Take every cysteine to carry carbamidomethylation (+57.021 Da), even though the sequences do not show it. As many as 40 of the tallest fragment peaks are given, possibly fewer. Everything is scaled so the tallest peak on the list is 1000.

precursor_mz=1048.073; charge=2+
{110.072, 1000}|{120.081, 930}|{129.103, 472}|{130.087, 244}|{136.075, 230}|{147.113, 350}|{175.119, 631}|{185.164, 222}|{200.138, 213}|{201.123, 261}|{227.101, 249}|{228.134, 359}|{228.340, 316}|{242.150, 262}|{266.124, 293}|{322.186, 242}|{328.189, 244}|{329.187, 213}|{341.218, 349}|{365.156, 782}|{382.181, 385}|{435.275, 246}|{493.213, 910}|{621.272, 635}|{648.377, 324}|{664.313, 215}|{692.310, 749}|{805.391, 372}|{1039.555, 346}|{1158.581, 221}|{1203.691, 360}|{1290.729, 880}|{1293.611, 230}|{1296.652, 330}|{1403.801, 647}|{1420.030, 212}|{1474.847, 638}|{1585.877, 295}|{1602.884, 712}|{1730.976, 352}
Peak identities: 175.119 y1; 322.186 y2; 435.275 y3; 648.377 y5; 1203.691 y10; 1290.729 y11; 1403.801 y12; 1474.847 y13; 1730.976 y15; 365.156 b3; 493.213 b4; 621.272 b5; 692.310 b6; 805.391 b7; 1585.877 y14-NH3; 664.313 a6; 1039.555 precursor-NH3²⁺; 200.138 internal LN-CO; 201.123 internal LS; 228.134 internal LN; 266.124 internal QH; 341.218 internal LLN; 110.072 immonium H; 120.081 immonium F
First choice: [Formyl]-AQHQQALSSLELLNVLFR
Posterior probability: 0.85
Formula: C93H151N27O28 | Monoisotopic mass: 2094.1222 Da | Bond coverage: 10 of 17 | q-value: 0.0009 | From protein: Myb-binding protein 1A (MYBBP1A, Q9BQG0) | Residues: 1077-1094 | Measured neutral mass: 2094.131 Da | Order not shown by the fragments: A1-H3, S9-L13, N14-V15

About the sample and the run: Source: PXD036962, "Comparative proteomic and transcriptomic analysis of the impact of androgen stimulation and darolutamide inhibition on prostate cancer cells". Sample: Homo sapiens. Sample details: strain: VCaP; material: prostate cancer cell line. The protease used was trypsin. Instrument = Q Exactive Plus; fragmentation = HCD.